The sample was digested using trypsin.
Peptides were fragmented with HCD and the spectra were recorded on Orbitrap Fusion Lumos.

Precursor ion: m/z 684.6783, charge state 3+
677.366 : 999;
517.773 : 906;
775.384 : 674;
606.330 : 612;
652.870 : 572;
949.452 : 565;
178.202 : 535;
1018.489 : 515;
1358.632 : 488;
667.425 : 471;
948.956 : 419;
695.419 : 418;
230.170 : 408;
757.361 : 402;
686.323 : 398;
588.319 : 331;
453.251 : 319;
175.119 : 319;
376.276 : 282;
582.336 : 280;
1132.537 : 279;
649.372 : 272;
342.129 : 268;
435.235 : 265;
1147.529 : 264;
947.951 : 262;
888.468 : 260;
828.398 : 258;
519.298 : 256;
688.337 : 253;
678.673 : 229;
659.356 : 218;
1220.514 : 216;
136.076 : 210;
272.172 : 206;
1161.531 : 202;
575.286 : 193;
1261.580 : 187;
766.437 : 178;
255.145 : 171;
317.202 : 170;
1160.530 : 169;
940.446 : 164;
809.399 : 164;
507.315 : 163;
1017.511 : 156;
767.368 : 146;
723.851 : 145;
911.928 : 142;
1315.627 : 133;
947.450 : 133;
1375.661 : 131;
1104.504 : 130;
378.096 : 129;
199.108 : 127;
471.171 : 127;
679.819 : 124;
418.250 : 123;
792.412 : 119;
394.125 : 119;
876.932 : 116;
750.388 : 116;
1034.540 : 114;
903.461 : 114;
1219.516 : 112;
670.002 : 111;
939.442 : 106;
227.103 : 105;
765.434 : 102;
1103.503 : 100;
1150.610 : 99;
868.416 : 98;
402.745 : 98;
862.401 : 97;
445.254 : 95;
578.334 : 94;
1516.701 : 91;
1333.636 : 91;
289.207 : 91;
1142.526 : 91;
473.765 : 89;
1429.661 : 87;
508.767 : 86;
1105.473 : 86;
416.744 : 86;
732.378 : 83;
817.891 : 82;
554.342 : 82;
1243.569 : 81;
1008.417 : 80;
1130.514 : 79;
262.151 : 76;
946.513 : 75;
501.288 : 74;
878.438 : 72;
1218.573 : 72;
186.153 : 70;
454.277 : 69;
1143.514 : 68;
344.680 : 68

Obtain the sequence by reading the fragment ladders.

The precursor ion (m/z 684.6783, charge 3+) has a neutral mass of 2051.013 Da.

y ladder, starting at 19.018 for water plus a proton, read from the C-terminus:
y1 175.119: +156.101 = R
y2 272.172: +97.053 = P
y3 435.235: +163.063 = Y
y(n) 792.412: +357.177 = an unresolved gap
y(n) 1034.540: +242.128 = possibly E + L/I
y(n) 1375.661: +341.121 = an unresolved gap
Mass difference, last y ion to MH+: 676.36 = an unresolved gap

Stepping through the b ions from the N-terminus, beginning from a proton (1.007):
b1 317.202: +316.195 = S with the terminal +229.16
b2 418.250: +101.048 = T
b3 519.298: +101.048 = T
b4 606.330: +87.032 = S
b5 677.366: +71.036 = A
b7 903.461: +226.095 = possibly E + P
b8 1018.489: +115.028 = D
b9 1147.529: +129.040 = E

Joining the ladders at b 1147.529 and y 792.412: 113.09 = L/I

Sequence with mass gaps: (+229.16)-STTSA{226.095}DEL{357.177}YPR. Mass does not tell L from I, so L stands for either.

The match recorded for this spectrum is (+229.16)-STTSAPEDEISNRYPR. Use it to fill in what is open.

226.095: PE, 226.095 by calculation
357.177: SNR, 357.176 by calculation
Whole peptide: calculated 2051.012 Da, measured 2051.013.

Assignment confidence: high
Fragment ions:
m/z 175.119: y1 +R
m/z 272.172: y2 +P
m/z 435.235: y3 +Y
m/z 792.412: y6 +SNR
m/z 453.251: y7++ +I
m/z 1034.540: y8 +E
m/z 517.773: y8++
m/z 575.286: y9++ +D
m/z 1375.661: y11 +PE
m/z 688.337: y11++
m/z 723.851: y12++ +A
m/z 767.368: y13++ +S
m/z 817.891: y14++ +T
m/z 868.416: y15++ +T
m/z 317.202: b1 +(+229.16)-S
m/z 418.250: b2 +T
m/z 519.298: b3 +T
m/z 606.330: b4 +S
m/z 677.366: b5 +A
m/z 903.461: b7 +PE
m/z 1018.489: b8 +D
m/z 1147.529: b9 +E
m/z 809.399: b13++
m/z 255.145: y2-NH3
m/z 344.680: y5-NH3++
m/z 775.384: y6-NH3
m/z 888.468: y7-NH3
m/z 1017.511: y8-NH3
m/z 508.767: y8-H2O++
m/z 1132.537: y9-NH3
m/z 1261.580: y10-NH3
m/z 1358.632: y11-NH3
m/z 679.819: y11-NH3++
m/z 1429.661: y12-NH3
m/z 1516.701: y13-NH3
m/z 501.288: b3-H2O
m/z 588.319: b4-H2O
m/z 659.356: b5-H2O
m/z 289.207: a1
m/z 578.334: a4
m/z 649.372: a5
m/z 678.673: precursor-H2O+++
m/z 199.108: internal PE-CO
m/z 227.103: internal PE
m/z 342.129: internal PED
m/z 471.171: internal PEDE
m/z 136.076: imm. Y
m/z 230.170: tag ion